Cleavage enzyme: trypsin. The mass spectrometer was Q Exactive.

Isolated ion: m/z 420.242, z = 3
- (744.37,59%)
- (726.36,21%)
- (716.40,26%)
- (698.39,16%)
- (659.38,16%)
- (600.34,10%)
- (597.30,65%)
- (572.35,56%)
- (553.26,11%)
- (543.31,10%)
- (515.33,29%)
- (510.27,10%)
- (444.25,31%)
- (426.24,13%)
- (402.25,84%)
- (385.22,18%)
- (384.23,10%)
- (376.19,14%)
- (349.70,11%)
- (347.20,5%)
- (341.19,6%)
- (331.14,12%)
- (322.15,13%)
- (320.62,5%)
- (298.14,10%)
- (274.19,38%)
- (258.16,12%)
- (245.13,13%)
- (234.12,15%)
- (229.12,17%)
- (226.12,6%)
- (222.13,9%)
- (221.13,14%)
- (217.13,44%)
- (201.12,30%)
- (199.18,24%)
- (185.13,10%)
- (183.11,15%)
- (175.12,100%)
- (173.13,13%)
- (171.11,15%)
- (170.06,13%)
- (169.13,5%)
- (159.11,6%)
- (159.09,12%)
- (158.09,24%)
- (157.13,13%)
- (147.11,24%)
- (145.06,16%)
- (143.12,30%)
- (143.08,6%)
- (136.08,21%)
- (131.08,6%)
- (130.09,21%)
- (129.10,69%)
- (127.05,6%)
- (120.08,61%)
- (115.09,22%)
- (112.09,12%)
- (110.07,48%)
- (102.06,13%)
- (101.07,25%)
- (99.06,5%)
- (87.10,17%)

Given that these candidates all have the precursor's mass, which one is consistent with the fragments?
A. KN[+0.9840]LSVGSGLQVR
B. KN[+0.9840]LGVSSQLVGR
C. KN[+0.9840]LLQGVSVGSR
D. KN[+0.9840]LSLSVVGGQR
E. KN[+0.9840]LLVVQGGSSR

A (KN[+0.9840]LSVGSGLQVR). Matched fragment ions of the b and y series: 10 for A, 4 for B, 1 for C, 2 for D and 1 for E.

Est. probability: 90%
Explained peaks: Q immonium (101.07), R-NH3 immonium (112.09), y1-NH3 (158.09), y1 (175.12), b2-H2O (226.12), y2 (274.19), y7-H2O(2+) (349.70), y3-H2O (384.23), y3-NH3 (385.22), y3 (402.25), b4-H2O (426.24), b4 (444.25), y4 (515.33), b5 (543.31), y5 (572.35), b6 (600.34), y6 (659.38), y7-H2O (698.39), y7 (716.40)